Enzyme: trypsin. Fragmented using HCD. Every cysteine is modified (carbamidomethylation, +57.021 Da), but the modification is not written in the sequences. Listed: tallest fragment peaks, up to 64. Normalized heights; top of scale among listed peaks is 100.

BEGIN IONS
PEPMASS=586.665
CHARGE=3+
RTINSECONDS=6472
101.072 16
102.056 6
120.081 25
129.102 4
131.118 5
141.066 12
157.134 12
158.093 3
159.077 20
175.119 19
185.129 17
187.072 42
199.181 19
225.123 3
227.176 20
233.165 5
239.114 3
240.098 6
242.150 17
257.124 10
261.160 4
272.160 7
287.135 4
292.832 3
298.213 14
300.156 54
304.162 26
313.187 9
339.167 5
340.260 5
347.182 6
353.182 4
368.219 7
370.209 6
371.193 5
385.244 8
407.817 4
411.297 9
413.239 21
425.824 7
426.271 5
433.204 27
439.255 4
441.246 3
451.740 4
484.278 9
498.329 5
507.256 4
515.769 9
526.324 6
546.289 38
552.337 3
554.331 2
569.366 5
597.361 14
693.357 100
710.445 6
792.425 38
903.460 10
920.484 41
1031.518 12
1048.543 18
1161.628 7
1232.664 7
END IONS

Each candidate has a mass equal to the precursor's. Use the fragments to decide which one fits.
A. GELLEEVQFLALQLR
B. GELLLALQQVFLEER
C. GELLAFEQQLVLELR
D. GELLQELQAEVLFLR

It's B: GELLLALQQVFLEER.

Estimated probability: 99%
Peak identities: 101.072 is immonium Q | 102.056 is immonium E | 120.081 is immonium F | 157.134 is internal-LA-CO | 158.093 is y(1)-NH3 | 159.077 is a(2) | 175.119 is y(1) | 185.129 is internal-LA | 187.072 is b(2) | 199.181 is internal-LL-CO | 227.176 is internal-LL | 233.165 is internal-FL-CO | 242.150 is internal-LQ | 257.124 is internal-QQ | 261.160 is internal-FL | 272.160 is a(3) | 287.135 is y(2)-NH3 | 298.213 is internal-LLA | 300.156 is b(3) | 304.162 is y(2) | 313.187 is internal-ALQ | 340.260 is internal-LLL | 347.182 is y(5)(2+) | 370.209 is internal-LQQ | 385.244 is a(4) | 411.297 is internal-LLLA | 413.239 is b(4) | 426.271 is internal-LALQ | 433.204 is y(3) | 441.246 is internal-ALQQ | 451.740 is y(7)-H2O(2+) | 498.329 is a(5) | 515.769 is y(8)-H2O(2+) | 526.324 is b(5) | 546.289 is y(4) | 569.366 is a(6) | 597.361 is b(6) | 693.357 is y(5) | 710.445 is b(7) | 792.425 is y(6) | 903.460 is y(7)-NH3 | 920.484 is y(7) | 1031.518 is y(8)-NH3 | 1048.543 is y(8) | 1161.628 is y(9) | 1232.664 is y(10)